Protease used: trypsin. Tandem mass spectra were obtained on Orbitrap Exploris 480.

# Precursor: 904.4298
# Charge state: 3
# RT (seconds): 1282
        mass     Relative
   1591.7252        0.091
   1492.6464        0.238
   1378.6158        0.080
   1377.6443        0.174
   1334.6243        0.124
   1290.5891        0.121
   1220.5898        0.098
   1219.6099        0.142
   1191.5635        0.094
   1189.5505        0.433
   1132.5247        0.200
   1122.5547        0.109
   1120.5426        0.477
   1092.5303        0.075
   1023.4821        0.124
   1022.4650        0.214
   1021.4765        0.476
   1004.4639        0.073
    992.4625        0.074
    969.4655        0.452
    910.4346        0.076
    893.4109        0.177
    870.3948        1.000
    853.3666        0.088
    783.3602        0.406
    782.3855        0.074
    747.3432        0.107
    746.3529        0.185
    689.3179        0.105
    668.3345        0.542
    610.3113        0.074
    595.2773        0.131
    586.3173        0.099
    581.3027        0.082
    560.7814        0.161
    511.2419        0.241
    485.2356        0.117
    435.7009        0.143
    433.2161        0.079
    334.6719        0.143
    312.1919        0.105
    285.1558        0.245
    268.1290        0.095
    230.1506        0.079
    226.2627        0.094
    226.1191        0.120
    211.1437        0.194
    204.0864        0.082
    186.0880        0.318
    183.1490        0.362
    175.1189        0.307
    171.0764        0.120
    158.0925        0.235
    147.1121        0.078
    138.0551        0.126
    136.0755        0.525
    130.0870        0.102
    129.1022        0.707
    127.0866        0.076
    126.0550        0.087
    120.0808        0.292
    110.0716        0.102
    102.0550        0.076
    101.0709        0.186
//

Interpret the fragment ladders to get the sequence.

From precursor m/z 904.4298 and charge 3+, the neutral mass comes to 2710.268 Da.

Series: y; read from: C-terminus; start: water plus a proton (19.018):
y1 175.1189: +156.1011 = R
y? 581.3027: +406.1838 = a stretch of undetermined residues
y? 668.3345: +87.0318 = S
y? 783.3602: +115.0257 = perhaps D
y? 870.3948: +87.0346 = S
y? 969.4655: +99.0707 = V
y? 1132.5247: +163.0592 = Y
y? 1189.5505: +57.0258 = G
y? 1290.5891: +101.0386 = T
y? 1492.6464: +202.0573 = possibly D + S
y? 1591.7252: +99.0788 = V
MH+ - last y ion: 1119.55 = a stretch of undetermined residues

b-ion series, N-terminus onward, starting at 1.007 (a proton):
b2 230.1506: +229.1433 = possibly K + T
b? 586.3173: +356.1667 = a stretch of undetermined residues
b? 746.3529: +160.0356 = C(+57.02)
b? 893.4109: +147.0580 = F
b? 1021.4765: +128.0656 = Q
b? 1120.5426: +99.0661 = V
b? 1219.6099: +99.0673 = V
b? 1334.6243: +115.0144 = D

From b 1334.6243, y 1290.5891 and the neutral mass: 87.07 = S

Sequence with mass gaps: <gap 229.1433><gap 356.1667>C[+57.0215]FQVVDSTGYVS<gap 115.0257>S<gap 406.1838>R.

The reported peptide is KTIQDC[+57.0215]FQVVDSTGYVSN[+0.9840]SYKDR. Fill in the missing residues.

Gap 229.1433 -> KT (229.143)
Gap 356.1667 -> IQD (356.170)
Gap 115.0257 -> N[+0.9840] (115.027)
Gap 406.1838 -> YKD (406.185)
Its calculated mass is 2710.254 Da, and the precursor gives 2710.268.

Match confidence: 99%
Marked peaks: 101.07 [immonium Q], 120.08 [immonium F], 136.08 [immonium Y], 158.09 [y1-NH3], 175.12 [y1], 230.15 [b2], 334.67 [y5^2], 435.70 [y7^2], 485.24 [y8^2], 511.24 [b8^2], 560.78 [b9^2], 581.30 [y4], 586.32 [b5], 595.28 [y10^2], 610.31 [b10^2], 668.33 [y5], 689.32 [y12^2], 746.35 [b6], 783.36 [y6], 853.37 [y7-NH3], 870.39 [y7], 893.41 [b7], 969.47 [y8], 1021.48 [b8], 1022.47 [b18^2], 1120.54 [b9], 1132.52 [y9], 1189.55 [y10], 1219.61 [b10], 1290.59 [y11], 1334.62 [b11], 1377.64 [y12], 1492.65 [y13], 1591.73 [y14]